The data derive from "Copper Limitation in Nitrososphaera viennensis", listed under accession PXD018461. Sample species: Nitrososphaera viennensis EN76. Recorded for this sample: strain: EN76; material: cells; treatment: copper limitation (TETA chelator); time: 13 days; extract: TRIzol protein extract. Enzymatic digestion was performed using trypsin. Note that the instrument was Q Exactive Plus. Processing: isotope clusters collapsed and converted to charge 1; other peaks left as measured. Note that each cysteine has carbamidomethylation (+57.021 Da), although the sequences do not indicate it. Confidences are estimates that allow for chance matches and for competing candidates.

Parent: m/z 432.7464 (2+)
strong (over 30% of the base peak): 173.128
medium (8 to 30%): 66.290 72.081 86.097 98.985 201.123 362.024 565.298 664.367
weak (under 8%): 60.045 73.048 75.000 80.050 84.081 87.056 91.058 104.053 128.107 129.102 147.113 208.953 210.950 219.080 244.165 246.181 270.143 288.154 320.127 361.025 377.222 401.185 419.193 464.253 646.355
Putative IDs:
- SIVTSMVK (99%)
Calculated monoisotopic mass: 863.4786 Da
Error: -0.5 ppm
Share of listed intensity explained: 74%
Protein match: Large ribosomal subunit protein uL6 (rpl6p, A0A060HGG4)
Protein positions: 78-85
Order not fixed by the main ion series: S1-I2
Identified fragments:
  147.113 y1
  246.181 y2
  377.222 y3
  464.253 y4
  565.298 y5
  664.367 y6
  201.123 b2
  129.102 y1-H2O
  646.355 y6-H2O
  60.045 a1
  173.128 a2
  219.080 internal-SM
  270.143 internal-VTS-H2O
  288.154 internal-VTS
  320.127 internal-TSM
  419.193 internal-VTSM
  72.081 immonium V
  84.081 immonium K-NH3
  86.097 immonium L/I
  104.053 immonium M